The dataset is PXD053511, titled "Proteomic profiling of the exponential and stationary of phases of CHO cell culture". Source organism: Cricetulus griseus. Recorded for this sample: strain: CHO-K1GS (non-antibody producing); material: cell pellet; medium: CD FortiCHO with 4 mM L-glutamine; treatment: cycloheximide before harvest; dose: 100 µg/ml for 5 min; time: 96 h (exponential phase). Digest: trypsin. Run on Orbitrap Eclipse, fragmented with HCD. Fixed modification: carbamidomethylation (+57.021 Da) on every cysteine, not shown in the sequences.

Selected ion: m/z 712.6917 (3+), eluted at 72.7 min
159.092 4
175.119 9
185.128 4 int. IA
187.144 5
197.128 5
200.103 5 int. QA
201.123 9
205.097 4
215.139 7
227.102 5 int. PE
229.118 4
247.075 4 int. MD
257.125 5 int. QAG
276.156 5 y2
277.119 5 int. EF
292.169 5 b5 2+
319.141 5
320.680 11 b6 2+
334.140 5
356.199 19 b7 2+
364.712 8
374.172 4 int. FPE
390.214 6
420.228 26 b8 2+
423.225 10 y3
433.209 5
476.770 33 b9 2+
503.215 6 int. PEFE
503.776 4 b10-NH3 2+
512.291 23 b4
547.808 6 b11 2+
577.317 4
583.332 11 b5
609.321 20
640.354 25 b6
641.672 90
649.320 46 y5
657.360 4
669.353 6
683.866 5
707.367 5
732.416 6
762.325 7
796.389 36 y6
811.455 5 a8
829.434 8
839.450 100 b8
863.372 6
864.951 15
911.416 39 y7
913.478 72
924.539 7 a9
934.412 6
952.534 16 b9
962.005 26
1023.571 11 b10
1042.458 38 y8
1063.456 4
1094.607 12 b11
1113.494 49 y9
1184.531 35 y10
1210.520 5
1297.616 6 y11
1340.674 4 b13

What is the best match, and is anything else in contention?
RLNQAGAQIAAMDFPEFEK - near certain

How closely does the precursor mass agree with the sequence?
Calc. m/z 712.6896, error +2.9 ppm.

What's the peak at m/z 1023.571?
m/z 1023.571, ion b10, the first 10 residues (RLNQAGAQIA), charge 1+.

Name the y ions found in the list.
y2, y3, y5, y6, y7, y8, y9, y10 and y11.

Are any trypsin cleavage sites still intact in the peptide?
It contains 1, located after R1.